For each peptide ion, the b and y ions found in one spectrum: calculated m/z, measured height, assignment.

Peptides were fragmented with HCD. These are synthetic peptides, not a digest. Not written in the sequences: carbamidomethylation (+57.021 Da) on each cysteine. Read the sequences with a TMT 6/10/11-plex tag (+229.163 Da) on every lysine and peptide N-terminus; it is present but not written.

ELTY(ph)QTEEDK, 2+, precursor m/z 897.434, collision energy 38
359.213 = 849 b1
376.276 = 999 y1
472.297 = 400 b2
491.303 = 250 y2
573.345 = 280 b3
620.345 = 210 y3
749.388 = 120 y4
816.374 = 110 b4
850.436 = 160 y5
944.433 = 110 b5
978.494 = 90 y6
1045.480 = 20 b6
1174.523 = 30 b7
1221.524 = 50 y7
1303.566 = 50 b8
1322.571 = 60 y8
1418.593 = 100 b9
1435.656 = 60 y9

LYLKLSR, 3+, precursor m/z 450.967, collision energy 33
175.119 = 539 y1
262.151 = 50 y2
343.254 = 140 b1
375.235 = 40 y3
423.292 = 80 y5(2+)
488.833 = 999 b4(2+)
504.824 = 290 y6(2+)
506.318 = 180 b2
545.375 = 589 b5(2+)
588.891 = 809 b6(2+)
619.402 = 40 b3

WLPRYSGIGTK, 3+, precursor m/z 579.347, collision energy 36
239.165 = 20 y2(2+)
376.276 = 410 y1
391.747 = 300 b4(2+)
416.250 = 380 b1
473.279 = 20 b5(2+)
477.323 = 200 y2
516.795 = 50 b6(2+)
529.334 = 669 b2
534.345 = 999 y3
545.306 = 90 b7(2+)
555.827 = 10 y8(2+)
601.848 = 50 b8(2+)
604.353 = 300 y9(2+)
630.359 = 40 b9(2+)
647.429 = 150 y4
660.896 = 270 y10(2+)
680.882 = 60 b10(2+)
704.450 = 250 y5
945.551 = 20 b5
954.546 = 220 y7
1032.583 = 20 b6
1089.604 = 20 b7
1202.688 = 30 b8
1259.710 = 20 b9
1360.757 = 20 b10